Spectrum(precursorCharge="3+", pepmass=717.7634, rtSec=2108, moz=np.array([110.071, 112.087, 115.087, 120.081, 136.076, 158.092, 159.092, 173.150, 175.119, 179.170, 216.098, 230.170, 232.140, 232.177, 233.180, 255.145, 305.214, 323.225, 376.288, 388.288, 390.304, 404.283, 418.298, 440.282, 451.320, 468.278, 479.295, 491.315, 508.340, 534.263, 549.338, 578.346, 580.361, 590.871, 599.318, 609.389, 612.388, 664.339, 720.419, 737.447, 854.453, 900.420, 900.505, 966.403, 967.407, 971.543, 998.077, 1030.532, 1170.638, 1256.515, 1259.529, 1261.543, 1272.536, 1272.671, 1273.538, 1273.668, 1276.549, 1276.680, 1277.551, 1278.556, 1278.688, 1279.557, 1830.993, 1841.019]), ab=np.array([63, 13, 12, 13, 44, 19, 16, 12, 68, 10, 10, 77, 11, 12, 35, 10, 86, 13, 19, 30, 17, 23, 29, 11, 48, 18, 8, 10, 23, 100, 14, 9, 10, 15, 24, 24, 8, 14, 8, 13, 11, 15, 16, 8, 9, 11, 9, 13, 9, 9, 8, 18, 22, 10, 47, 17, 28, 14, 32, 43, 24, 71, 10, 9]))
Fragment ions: 451.320 is y1+ +K(tmtpro), 508.340 is y2+ +G, 609.389 is y3+ +T, 737.447 is y4+ +Q, 900.505 is y5+ +Y, 971.543 is y6+ +A, 1170.638 is y8+ +AQ, 418.298 is b1+ +(tmtpro)-I, 549.338 is b2+ +M, 590.871 is b5++ +K(tmtpro)AQ, 720.419 is y4-NH3+, 390.304 is a1+, 136.076 is imm Y, 305.214 is tag ion
Candidate: (tmtpro)-IMK(tmtpro)AQAYQTGK(tmtpro) [near certain]
PTMs: a TMTpro tag on the N-terminus, a TMTpro tag on K3 and a TMTpro tag on K11; Formula: C78[13C]21H166N18[15N]6O25S; Monoisotopic mass: 2150.2703 Da; Bonds covered: 9 of 10; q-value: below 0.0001; Precursor neutral mass: 2150.268 Da

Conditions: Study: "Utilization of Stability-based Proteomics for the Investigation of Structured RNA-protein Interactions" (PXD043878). Source organism: Homo sapiens. Recorded for this sample: strain: LNCaP; material: nuclear lysate. Enzymatic digestion was performed using trypsin. Setup: Orbitrap Exploris 480, HCD.